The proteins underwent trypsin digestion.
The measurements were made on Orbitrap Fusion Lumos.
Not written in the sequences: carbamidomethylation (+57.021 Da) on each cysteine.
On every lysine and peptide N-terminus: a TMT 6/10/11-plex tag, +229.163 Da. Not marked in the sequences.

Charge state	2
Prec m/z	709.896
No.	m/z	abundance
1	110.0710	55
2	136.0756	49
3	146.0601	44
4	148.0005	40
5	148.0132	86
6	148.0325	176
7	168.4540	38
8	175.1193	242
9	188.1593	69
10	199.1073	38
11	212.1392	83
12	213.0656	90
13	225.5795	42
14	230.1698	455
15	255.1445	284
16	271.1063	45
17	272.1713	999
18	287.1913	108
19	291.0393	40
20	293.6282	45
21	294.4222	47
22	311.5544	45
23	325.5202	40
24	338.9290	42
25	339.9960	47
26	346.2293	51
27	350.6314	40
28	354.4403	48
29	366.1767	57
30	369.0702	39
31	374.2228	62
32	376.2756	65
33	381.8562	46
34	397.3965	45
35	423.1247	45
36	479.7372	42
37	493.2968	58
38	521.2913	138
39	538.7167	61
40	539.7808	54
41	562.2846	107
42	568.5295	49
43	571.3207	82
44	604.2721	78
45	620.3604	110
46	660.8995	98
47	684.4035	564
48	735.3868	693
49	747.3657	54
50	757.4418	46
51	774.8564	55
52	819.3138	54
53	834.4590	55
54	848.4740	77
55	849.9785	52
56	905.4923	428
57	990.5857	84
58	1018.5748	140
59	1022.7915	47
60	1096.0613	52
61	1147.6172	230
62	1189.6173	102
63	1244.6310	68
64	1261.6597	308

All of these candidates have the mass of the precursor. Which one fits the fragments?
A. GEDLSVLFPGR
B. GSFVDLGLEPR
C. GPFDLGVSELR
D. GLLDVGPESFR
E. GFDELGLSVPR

Answer B: GSFVDLGLEPR. Counting the matched b and y ions gives 2 for A, 13 for B, 2 for C, 2 for D and 4 for E.

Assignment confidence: confident
Interpreted peaks: {"175.1193": "y1", "230.1698": "tag ion", "255.1445": "y2-NH3", "272.1713": "y2", "287.1913": "b1", "346.2293": "a2", "374.2228": "b2", "493.2968": "a3", "521.2913": "b3", "571.3207": "y5", "620.3604": "b4", "684.4035": "y6", "735.3868": "b5", "848.4740": "b6", "905.4923": "b7", "990.5857": "a8", "1018.5748": "b8", "1147.6172": "b9"}